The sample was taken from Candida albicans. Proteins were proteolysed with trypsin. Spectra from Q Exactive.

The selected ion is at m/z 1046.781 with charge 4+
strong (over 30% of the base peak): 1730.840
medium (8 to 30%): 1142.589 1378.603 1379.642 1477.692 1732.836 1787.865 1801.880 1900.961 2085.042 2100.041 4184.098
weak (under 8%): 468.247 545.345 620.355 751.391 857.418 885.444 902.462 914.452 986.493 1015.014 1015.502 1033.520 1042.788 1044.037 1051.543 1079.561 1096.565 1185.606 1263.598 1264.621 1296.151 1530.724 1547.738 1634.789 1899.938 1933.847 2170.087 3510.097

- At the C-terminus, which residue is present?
  Lysine (K)

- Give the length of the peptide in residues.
  A total of 38 residues.

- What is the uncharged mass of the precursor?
  Take the m/z, subtract 1.00728, multiply what remains by 4, and you get 4183.095 Da.

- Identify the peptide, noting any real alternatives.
  AALNHLMYSLASEEKEIQAIAVAPGVVDTEMQNDIREK (confident, 99%)

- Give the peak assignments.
  * 545.345 = y4
* 902.462 = y7
* 1033.520 = y8
* 1263.598 = y10
* 1378.603 = y11
* 1477.692 = y12
* 1730.840 = y15
* 1801.880 = y16
* 986.493 = y18^2
* 2085.042 = y19
* 620.355 = b6
* 751.391 = b7
* 914.452 = b8
* 1185.606 = b11
* 1530.724 = b14
* 1787.865 = b16
* 1900.961 = b17
* 1015.014 = b18^2
* 2100.041 = b19
* 1142.589 = b21^2
* 885.444 = y7-NH3
* 1015.502 = y8-H2O
* 857.418 = y15-NH3^2
* 1096.565 = b10-H2O
* 1296.151 = b25-NH3^2
* 4184.098 = precursor
* 468.247 = internal-PGVVD

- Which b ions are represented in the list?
  b6, b7, b8, b11, b14, b16, b17, b18, b19 and b21.